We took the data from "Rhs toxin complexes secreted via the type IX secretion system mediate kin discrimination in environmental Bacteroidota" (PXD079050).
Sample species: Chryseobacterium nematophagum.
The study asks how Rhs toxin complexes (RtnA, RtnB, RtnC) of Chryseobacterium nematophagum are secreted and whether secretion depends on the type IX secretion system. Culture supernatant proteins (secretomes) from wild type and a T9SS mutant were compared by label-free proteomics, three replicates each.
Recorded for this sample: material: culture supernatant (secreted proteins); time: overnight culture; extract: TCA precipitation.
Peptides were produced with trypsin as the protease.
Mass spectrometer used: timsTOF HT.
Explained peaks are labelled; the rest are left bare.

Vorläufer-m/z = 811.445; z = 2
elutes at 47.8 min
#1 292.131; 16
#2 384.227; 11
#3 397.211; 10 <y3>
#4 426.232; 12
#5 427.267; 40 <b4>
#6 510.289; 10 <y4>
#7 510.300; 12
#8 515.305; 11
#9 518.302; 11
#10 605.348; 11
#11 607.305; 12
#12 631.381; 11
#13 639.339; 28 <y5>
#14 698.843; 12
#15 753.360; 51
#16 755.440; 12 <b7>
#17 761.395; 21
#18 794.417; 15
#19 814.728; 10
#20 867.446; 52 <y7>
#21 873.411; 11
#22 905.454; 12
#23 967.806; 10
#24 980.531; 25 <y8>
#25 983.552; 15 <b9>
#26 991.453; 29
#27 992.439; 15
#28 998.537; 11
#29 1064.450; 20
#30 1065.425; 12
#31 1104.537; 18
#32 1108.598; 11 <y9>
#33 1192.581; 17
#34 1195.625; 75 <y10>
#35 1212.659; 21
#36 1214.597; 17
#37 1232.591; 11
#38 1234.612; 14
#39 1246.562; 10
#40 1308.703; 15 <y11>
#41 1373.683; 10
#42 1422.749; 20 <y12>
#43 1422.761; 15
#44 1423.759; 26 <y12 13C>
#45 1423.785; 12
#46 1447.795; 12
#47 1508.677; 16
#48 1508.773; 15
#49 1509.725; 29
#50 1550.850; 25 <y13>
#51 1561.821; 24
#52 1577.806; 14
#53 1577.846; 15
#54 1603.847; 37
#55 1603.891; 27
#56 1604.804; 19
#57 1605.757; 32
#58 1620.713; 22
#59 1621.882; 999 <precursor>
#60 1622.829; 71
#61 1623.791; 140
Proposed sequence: AKNISQLIDELSYK
Estimated confidence: probable
Other candidates: none
Modified residues: none; Molecular formula: C72H120N18O24; Theoretical neutral mass: 1620.8723 Da; Explained intensity: 59%; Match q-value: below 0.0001; Species: Chryseobacterium nematophagum; Precursor neutral mass: 1620.875 Da